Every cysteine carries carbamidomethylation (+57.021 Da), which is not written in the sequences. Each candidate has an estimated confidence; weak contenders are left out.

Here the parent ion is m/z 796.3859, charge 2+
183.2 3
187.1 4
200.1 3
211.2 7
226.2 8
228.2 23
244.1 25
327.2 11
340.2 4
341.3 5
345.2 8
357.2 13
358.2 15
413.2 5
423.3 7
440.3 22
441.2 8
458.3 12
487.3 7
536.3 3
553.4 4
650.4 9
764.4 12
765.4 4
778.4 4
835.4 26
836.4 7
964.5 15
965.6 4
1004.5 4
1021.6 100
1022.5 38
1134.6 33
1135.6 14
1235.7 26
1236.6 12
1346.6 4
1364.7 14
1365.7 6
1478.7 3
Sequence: INETLGEANYENPK - 0.99
PTMs: none; Molecular formula: C68H106N18O26; Calculated mass: 1590.7526 Da; Bonds covered: 12 of 13; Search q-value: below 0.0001; Protein: Peptidase (Nmar_1648, A9A1M9); Position in protein: 315-328; Protein's organism: Nitrosopumilus maritimus; Observed mass: 1590.757 Da; Stretches of unproven order: P13-K14
Identified fragments: a2 200.1; b2-17 211.2; y2-18 226.2; b2 228.2; y2 244.1; y3-17 341.3; b3 357.2; y3 358.2; b4-18 440.3; b4 458.3; y4 487.3; b5-18 553.4; y5 650.4; y6 764.4; y6 iso1 765.4; y7 835.4; y7 iso1 836.4; y8 964.5; y8 iso1 965.6; y9-17 1004.5; y9 1021.6; y9 iso1 1022.5; y10 1134.6; y10 iso1 1135.6; y11 1235.7; y11 iso1 1236.6; y12-18 1346.6; y12 1364.7; y12 iso1 1365.7; y13 1478.7

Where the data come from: Source organism: Nitrosopumilus maritimus SCM1. Conditions of this sample: strain: SCM1; material: whole cells; medium: trace metal clean medium with 1 mM ammonia. The peptides result from digestion with trypsin. Run on Orbitrap Fusion. Fragment m/z values are accurate only to about 0.5.